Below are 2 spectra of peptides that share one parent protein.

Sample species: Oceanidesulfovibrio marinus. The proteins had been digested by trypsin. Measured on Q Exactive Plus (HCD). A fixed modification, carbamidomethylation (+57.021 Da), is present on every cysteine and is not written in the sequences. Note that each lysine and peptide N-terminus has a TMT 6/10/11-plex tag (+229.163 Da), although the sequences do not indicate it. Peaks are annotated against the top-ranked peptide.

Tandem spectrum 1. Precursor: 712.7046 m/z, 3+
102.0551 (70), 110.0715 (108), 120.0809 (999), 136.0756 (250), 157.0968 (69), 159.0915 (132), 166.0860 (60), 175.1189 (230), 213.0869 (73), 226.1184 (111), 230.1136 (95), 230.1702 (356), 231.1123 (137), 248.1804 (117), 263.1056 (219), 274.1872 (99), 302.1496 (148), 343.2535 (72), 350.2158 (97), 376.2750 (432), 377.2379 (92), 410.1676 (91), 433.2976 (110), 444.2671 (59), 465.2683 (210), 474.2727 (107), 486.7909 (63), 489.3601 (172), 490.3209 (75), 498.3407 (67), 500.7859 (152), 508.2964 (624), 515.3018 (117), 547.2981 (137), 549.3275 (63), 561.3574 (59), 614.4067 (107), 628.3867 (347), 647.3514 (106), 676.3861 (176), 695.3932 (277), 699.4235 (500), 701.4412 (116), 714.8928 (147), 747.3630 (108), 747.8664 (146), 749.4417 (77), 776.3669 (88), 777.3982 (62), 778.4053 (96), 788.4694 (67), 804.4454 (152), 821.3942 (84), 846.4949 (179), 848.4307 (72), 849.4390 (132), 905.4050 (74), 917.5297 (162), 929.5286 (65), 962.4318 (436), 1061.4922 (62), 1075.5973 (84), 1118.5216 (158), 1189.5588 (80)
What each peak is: 175.1189 (y(1) +R); 274.1872 (y(2) +V); 547.2981 (y(4) +SW); 776.3669 (y(6) +ND); 905.4050 (y(7) +E); 962.4318 (y(8) +G); 1061.4922 (y(9) +V); 1118.5216 (y(10) +G); 1189.5588 (y(11) +A); 444.2671 (b(2) +VD); 515.3018 (b(3) +A); 628.3867 (b(4) +I); 699.4235 (b(5) +A); 846.4949 (b(6) +F); 1075.5973 (b(9) +TAG); 929.5286 (b(7)-H2O); 230.1136 (int TAG); 102.0551 (immonium E); 120.0809 (immonium F); 159.0915 (immonium W); 230.1702 (cleaved tag)
ID: VDAIAFTAGVGENDSWVR 0.99

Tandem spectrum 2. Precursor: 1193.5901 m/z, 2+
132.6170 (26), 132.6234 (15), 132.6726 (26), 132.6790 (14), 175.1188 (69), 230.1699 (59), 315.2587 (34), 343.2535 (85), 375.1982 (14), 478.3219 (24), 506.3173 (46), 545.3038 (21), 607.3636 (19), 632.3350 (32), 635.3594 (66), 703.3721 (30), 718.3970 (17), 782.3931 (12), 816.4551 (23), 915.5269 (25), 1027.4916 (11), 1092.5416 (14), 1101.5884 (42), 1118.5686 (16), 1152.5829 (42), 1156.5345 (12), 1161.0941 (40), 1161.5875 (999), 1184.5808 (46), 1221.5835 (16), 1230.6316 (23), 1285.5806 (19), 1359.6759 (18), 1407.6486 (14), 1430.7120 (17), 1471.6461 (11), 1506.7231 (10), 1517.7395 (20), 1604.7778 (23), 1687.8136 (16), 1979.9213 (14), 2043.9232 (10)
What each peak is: 175.1188 (y(1) +R); 375.1982 (y(3) +AE); 545.3038 (y(5) +GL); 632.3350 (y(6) +S); 703.3721 (y(7) +A); 816.4551 (y(8) +L); 915.5269 (y(9) +V); 1101.5884 (y(11) +GE); 1230.6316 (y(12) +E); 1359.6759 (y(13) +E); 1430.7120 (y(14) +A); 1517.7395 (y(15) +S); 1604.7778 (y(16) +S); 2043.9232 (y(19) +YEM(ox)); 343.2535 (b(1) +L); 506.3173 (b(2) +Y); 635.3594 (b(3) +E); 782.3931 (b(4) +M(ox)); 1027.4916 (b(7) +SSA); 1156.5345 (b(8) +E); 1285.5806 (b(9) +E); 1471.6461 (b(11) +GE); 1687.8136 (y(17)-CH4SO); 1979.9213 (y(19)-CH4SO); 718.3970 (b(4)-CH4SO); 1092.5416 (b(8)-CH4SO); 1221.5835 (b(9)-CH4SO); 1407.6486 (b(11)-CH4SO); 1506.7231 (b(12)-CH4SO); 315.2587 (a(1)); 478.3219 (a(2)); 607.3636 (a(3)); 1161.5875 (parent-CH4SO++); 1184.5808 (parent-H2O++); 230.1699 (cleaved tag)
ID: LYEM(ox)SSAEEGEVLASGLAER 0.99

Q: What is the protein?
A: Acetate kinase (ackA, A0A6P1ZHA9).

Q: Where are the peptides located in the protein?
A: LYEMSSAEEGEVLASGLAER (17-36), VDAIAFTAGVGENDSWVR (329-346).

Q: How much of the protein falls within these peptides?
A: A total of 38 of 404 residues (9%).